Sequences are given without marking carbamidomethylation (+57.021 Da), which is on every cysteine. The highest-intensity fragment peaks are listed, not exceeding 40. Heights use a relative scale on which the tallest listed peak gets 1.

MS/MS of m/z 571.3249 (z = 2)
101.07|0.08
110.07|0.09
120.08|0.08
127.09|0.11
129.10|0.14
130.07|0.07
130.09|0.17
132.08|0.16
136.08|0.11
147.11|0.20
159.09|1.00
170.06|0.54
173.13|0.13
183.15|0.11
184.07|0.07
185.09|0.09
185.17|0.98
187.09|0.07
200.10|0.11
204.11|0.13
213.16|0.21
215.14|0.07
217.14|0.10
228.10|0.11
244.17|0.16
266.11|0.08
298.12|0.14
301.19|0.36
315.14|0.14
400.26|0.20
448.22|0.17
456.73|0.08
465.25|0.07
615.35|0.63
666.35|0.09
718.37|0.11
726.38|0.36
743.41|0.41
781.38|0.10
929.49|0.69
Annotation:
y1 +K 147.11
y2 +P 244.17
y3 +G 301.19
y4 +V 400.26
y6 +SQ 615.35
y7 +Q 743.41
y8 +W 929.49
y8²⁺ 465.25
b2 +LV 213.16
y1-H2O 129.10
y1-NH3 130.09
y7-NH3 726.38
y8-NH3²⁺ 456.73
a2 185.17
int WQ 315.14
imm. Q 101.07
imm. W 159.09
Best match: LVWQSQVGPK
Chance of being right: 0.99
Could also be: -
Modified residues: none
Elemental formula: C53H84N14O14
Theoretical neutral mass: 1140.6291 Da
Precursor mass error: +5.3 ppm
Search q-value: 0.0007
Protein: Ferrochelatase (HEM15, Q59U72)
Position in protein: 261-270
Taxon: Candida albicans
Observed mass: 1140.635 Da
Residues whose order the peaks leave open: L1-V2, S5-Q6

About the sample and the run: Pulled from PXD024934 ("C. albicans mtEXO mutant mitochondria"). Species: Candida albicans. The sample: material: isolated mitochondria; extract: FASP trypsin digest. Digested with trypsin. The mass spectrometer used was LTQ Orbitrap Elite, with HCD as the fragmentation method.